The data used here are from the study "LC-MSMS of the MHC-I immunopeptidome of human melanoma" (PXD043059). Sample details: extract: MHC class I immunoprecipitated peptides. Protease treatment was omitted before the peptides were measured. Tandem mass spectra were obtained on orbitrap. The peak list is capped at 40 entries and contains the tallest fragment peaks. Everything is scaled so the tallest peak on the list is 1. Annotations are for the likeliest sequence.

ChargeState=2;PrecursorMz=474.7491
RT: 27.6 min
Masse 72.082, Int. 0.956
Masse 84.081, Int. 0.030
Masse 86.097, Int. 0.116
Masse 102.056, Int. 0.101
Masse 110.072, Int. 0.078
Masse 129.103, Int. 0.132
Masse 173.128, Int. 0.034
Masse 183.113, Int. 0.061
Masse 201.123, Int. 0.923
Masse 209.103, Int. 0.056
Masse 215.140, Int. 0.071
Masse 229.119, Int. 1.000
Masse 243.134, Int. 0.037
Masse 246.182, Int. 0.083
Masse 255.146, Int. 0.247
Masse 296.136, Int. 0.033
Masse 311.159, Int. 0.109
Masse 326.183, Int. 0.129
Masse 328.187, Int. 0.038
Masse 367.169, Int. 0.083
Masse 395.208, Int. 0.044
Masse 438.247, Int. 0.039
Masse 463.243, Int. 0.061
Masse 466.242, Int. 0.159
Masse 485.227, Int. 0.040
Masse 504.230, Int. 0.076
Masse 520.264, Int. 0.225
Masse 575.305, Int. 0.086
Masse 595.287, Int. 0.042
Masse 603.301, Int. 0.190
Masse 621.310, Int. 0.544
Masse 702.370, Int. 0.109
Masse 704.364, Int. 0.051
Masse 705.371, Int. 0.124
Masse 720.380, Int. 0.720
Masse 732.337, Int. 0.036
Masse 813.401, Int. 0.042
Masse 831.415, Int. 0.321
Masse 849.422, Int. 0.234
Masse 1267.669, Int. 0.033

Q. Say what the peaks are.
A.
y_2 +HV: 255.146
y_3 +A: 326.183
y_4 +H: 463.243
y_5 +G: 520.264
y_6 +T: 621.310
y_6++: 311.159
y_7 +V: 720.380
y_8 +E: 849.422
b_2 +VE: 229.119
b_3 +V: 328.187
b_8: 831.415
y_6-H2O: 603.301
y_7-H2O: 702.370
b_8-H2O: 813.401
a_2: 201.123
HA internal: 209.103
TGH internal: 296.136
imm. V: 72.082
imm. E: 102.056
imm. H: 110.072

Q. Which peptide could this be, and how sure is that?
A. VEVTGHAHV
Est. probability: 99%

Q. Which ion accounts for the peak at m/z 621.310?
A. The peak at m/z 621.310 is assigned to y_6, which represents the last 6 residues (TGHAHV), charge 1+.